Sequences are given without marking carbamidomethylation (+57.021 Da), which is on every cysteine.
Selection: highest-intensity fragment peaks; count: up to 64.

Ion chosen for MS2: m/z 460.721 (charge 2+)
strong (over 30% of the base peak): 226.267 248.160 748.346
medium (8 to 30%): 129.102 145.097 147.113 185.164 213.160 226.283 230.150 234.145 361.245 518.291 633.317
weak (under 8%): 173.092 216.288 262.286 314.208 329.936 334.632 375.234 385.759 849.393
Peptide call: ATDDEITR [near certain]
Chemical formula: C36H61N11O17
Monoisotopic mass: 919.4247 Da
Bonds covered: 4 of 7
Order not fixed by the main ion series: E5-R8
Ions assigned: 145.097 [a2+]; 173.092 [b2+]; 518.291 [y4+]; 633.317 [y5+]; 748.346 [y6+]; 849.393 [y7+]

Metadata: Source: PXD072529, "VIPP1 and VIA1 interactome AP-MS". The study's record names Synechocystis sp. PCC 6803 and Chlamydomonas reinhardtii. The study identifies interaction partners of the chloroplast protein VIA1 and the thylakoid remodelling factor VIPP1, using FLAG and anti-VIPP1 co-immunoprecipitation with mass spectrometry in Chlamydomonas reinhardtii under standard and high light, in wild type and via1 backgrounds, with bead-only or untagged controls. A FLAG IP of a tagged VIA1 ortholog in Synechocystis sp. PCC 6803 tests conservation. Cleavage enzyme: trypsin. Precursor fragmentation: HCD.